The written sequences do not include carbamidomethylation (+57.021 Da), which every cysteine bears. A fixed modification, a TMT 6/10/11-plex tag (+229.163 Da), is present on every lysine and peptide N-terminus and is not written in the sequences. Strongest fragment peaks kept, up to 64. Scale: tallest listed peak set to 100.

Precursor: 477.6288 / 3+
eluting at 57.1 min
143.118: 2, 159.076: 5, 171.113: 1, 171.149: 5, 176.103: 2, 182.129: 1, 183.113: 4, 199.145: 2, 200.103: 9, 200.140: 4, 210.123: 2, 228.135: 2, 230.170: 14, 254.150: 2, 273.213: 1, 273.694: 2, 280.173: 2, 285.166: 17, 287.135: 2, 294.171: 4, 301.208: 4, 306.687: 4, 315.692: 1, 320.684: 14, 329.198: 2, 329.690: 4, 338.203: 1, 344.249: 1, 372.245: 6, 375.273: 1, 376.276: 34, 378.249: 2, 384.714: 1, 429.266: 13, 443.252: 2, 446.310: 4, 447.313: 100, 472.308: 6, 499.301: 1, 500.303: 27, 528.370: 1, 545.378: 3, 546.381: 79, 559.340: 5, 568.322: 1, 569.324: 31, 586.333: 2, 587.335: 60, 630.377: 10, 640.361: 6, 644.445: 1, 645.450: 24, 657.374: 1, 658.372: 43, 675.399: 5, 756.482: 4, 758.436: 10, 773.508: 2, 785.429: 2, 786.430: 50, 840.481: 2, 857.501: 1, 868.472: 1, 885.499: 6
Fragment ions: int. VA-CO 143.12 | int. AS 159.08 | int. VA 171.11 | int. VV-CO 171.15 | int. VV 199.15 | int. AQ 200.10 | int. QV-CO 200.14 | int. QV 228.14 | whole tag 230.17 | a1+ 273.21 | y3++ 273.69 | int. SAQ 287.14 | b1+ 301.21 | a2+ 344.25 | b2+ 372.25 | y1+ 376.28 | b3+ 429.27 | y2+ 447.31 | a4+ 472.31 | b4+ 500.30 | y3-H2O+ 528.37 | y3+ 546.38 | a5+ 559.34 | b5-H2O+ 569.32 | b5+ 587.34 | a6+ 630.38 | b6-H2O+ 640.36 | y4+ 645.45 | b6+ 658.37 | y5-NH3+ 756.48 | a7+ 758.44 | y5+ 773.51 | b7+ 786.43 | a8+ 857.50 | b8-NH3+ 868.47 | b8+ 885.50
Top candidate: AAGASAQVVAK
Estimated probability: 0.99
Molecular formula: C57[13C]8H113N15[15N]2O18 | Error: -0.9 ppm | Explained intensity: 87% | Bonds covered: 10 of 10 | Precursor neutral mass: 1429.865 Da

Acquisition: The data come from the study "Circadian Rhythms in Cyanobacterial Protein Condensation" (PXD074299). The sample was obtained from Synechococcus elongatus PCC 7942 = FACHB-805. The sample: strain: PCC 7942; time: dusk; extract: soluble supernatant fraction. The proteins were cleaved with trypsin. The mass spectrometer used was Orbitrap Fusion Lumos, with HCD as the fragmentation method.